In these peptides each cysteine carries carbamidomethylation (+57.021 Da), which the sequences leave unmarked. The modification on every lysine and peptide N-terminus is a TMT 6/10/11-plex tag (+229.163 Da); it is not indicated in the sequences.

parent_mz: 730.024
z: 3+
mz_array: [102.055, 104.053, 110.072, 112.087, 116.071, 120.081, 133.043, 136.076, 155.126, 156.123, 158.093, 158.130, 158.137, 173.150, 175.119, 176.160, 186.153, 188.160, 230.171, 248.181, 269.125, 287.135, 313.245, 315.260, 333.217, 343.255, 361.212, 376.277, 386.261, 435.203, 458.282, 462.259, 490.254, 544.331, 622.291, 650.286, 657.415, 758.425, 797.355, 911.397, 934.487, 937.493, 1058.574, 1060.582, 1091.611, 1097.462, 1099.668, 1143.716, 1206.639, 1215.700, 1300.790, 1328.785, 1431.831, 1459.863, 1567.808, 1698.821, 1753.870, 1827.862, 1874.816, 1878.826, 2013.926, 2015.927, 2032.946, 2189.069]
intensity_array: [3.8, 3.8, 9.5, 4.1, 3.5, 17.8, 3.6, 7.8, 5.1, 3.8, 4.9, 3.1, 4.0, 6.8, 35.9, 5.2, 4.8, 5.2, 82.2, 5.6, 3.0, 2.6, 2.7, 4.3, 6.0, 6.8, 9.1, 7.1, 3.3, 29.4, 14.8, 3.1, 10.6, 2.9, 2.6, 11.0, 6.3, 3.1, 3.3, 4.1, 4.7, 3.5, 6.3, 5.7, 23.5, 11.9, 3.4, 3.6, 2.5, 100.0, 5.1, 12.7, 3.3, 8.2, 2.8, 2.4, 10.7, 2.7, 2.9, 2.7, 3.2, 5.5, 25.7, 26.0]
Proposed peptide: MECFNADLKADMER
Chance of being right: 99%
Mods: only the fixed ones; Formula: C86[13C]8H152N22[15N]2O29S3; Monoisotopic mass: 2187.0528 Da; Neutral mass: 2187.050 Da
Labelled peaks:
| m/z | ion |
|---|---|
| 175.119 | y1 |
| 435.203 | y3 |
| 1091.611 | y7 |
| 1206.639 | y8 |
| 1698.821 | y12 |
| 1827.862 | y13 |
| 361.212 | b1 |
| 490.254 | b2 |
| 650.286 | b3 |
| 797.355 | b4 |
| 911.397 | b5 |
| 1097.462 | b7 |
| 1567.808 | b9 |
| 1753.870 | b11 |
| 158.093 | y1-NH3 |
| 287.135 | y2-NH3 |
| 333.217 | a1 |
| 462.259 | a2 |
| 622.291 | a3 |
| 544.331 | int. KAD |
| 657.415 | int. ADLK |
| 102.055 | E immonium |
| 104.053 | M immonium |
| 112.087 | R-NH3 immonium |
| 120.081 | F immonium |
| 133.043 | C(cam) immonium |
| 230.171 | tag ion |

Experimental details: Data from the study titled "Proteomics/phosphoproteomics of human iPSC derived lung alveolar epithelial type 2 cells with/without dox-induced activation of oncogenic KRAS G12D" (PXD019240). Species: Homo sapiens. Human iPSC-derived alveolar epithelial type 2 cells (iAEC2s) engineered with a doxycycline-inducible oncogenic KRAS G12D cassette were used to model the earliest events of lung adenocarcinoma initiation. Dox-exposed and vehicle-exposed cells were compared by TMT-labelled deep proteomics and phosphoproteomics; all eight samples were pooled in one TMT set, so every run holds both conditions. Recorded for this sample: strain: iPSC line with NKX2-1 GFP and SFTPC tdTomato reporters; material: iPSC-derived alveolar epithelial type 2 cells; genotype: doxycycline-inducible KRAS G12D in AAVS1; extract: whole proteome; tmt mix: doxycycline vs vehicle. Digestion: trypsin. Instrument used: Q Exactive HF-X. Where isotope peaks gave a fragment's charge, it was converted to its singly charged m/z.